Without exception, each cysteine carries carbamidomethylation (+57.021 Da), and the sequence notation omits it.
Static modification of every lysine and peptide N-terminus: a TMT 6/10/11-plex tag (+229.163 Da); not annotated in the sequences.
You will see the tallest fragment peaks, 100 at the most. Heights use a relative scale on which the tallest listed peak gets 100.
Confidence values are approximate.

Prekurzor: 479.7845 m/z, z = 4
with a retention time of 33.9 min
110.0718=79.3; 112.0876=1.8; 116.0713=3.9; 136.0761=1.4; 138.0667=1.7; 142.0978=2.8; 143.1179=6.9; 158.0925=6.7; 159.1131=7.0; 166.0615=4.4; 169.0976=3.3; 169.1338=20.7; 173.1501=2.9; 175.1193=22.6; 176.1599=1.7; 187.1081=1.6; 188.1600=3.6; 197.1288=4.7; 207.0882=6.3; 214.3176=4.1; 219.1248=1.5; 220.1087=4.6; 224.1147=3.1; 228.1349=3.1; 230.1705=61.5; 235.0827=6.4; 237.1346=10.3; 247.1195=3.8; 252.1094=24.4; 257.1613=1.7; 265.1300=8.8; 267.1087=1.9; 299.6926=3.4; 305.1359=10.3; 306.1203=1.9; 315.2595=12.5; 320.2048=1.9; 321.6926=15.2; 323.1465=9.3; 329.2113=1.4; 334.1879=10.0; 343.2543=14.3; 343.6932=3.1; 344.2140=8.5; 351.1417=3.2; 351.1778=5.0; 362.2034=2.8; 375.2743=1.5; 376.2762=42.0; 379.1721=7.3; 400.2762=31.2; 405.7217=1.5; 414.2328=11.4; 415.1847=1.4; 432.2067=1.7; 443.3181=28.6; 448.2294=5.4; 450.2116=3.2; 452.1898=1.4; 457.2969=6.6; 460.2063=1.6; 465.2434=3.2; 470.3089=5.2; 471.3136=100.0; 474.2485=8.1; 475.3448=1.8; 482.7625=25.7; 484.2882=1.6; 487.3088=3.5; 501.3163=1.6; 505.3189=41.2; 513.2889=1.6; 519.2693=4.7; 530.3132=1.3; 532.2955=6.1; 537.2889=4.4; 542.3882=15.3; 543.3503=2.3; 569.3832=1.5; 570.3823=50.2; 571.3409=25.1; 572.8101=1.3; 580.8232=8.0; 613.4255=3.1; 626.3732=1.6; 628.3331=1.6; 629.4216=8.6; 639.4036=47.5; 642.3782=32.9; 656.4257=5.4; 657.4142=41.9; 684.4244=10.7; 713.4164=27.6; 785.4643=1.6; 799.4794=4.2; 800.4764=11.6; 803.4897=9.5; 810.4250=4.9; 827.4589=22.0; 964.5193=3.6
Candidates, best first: {"IGAVSVPVHNAHEK": "99%"}
Modified residues: only the fixed ones
Cleavages seen: 13 of 13
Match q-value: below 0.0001
Taxon: Mus musculus
Observed mass: 1915.109 Da
Order taken from the database: none
Labelled peaks:
376.28: y1
505.32: y2
642.38: y3
321.69: y3(2+)
713.42: y4
827.46: y5
414.23: y5(2+)
964.52: y6
482.76: y6(2+)
532.30: y7(2+)
580.82: y8(2+)
343.25: b1
400.28: b2
471.31: b3
570.38: b4
657.41: b5
487.31: y2-H2O
810.43: y5-NH3
405.72: y5-NH3(2+)
474.25: y6-NH3(2+)
639.40: b5-H2O
315.26: a1
443.32: a3
542.39: a4
629.42: a5
159.11: internal VS-CO
169.10: internal VS-H2O
169.13: internal VP-CO
187.11: internal VS
197.13: internal VP
224.11: internal HN-CO
228.13: internal GAV
237.13: internal VH
252.11: internal HN
267.11: internal HE
323.15: internal HNA
334.19: internal PVH
351.18: internal VHN
448.23: internal PVHN
452.19: internal NAHE
460.21: internal HNAH
519.27: internal PVHNA
110.07: H immonium
230.17: cleaved tag

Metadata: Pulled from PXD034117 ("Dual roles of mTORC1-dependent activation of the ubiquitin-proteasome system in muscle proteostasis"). Taxonomy: Mus musculus. Sample details: material: skeletal muscle. The proteins were cleaved with trypsin. Data were collected on Q Exactive HF.